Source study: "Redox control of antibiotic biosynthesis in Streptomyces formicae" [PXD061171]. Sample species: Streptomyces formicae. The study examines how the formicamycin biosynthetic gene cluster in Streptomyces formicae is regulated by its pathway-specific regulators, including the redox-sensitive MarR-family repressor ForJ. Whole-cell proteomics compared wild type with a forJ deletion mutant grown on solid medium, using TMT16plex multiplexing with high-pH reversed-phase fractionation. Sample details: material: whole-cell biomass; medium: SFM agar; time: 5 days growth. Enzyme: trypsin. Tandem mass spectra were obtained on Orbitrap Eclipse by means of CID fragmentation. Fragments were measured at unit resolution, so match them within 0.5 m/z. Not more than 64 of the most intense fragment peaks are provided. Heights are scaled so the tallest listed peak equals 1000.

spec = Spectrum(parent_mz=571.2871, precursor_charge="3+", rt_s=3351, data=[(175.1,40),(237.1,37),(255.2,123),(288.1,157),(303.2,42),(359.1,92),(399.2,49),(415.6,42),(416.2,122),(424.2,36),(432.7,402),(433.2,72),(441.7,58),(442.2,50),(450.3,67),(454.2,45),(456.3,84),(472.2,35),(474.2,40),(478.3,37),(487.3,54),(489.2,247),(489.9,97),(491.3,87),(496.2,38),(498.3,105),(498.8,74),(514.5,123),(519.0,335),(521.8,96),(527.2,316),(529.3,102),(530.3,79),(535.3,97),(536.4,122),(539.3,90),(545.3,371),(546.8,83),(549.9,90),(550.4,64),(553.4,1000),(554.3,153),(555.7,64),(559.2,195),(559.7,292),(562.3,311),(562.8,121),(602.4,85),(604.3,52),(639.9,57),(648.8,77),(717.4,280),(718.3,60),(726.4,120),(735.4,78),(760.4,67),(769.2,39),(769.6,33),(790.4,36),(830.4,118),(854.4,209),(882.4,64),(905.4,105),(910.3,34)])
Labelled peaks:
| m/z | ion |
|---|---|
| 175.1 | y(1) +R |
| 288.1 | y(2) +L |
| 416.2 | y(3) +Q |
| 602.4 | y(5) +DA |
| 359.1 | y(6)++ +D |
| 830.4 | y(7) +L |
| 415.6 | y(7)++ |
| 553.4 | y(9)++ +EM[Oxidation] |
| 735.4 | b(4) |
| 882.4 | b(5) +M[Oxidation] |
| 498.3 | b(6)++ +L |
| 648.8 | b(9)++ +DDA |
| 399.2 | y(3)-NH3 |
| 546.8 | b(7)-H2O++ |
| 854.4 | a(5) |
| 489.2 | y(8)++ or b(6)-H2O++ |
| 717.4 | y(6) or b(4)-H2O |
Likeliest peptide: [TMTpro]-EATEM[Oxidation]LDDAQLR
Conf.: almost certain, 99%
Lower-ranked matches: none
Modified residues: a TMTpro tag on the N-terminus and oxidation on M5; Molecular formula: C64[13C]7H119N17[15N]2O27S; Monoisotopic mass: 1710.8419 Da; Intensity explained: 36%; Bond coverage: 8 of 11; Order not fixed by the main ion series: E1-T3, D8-A9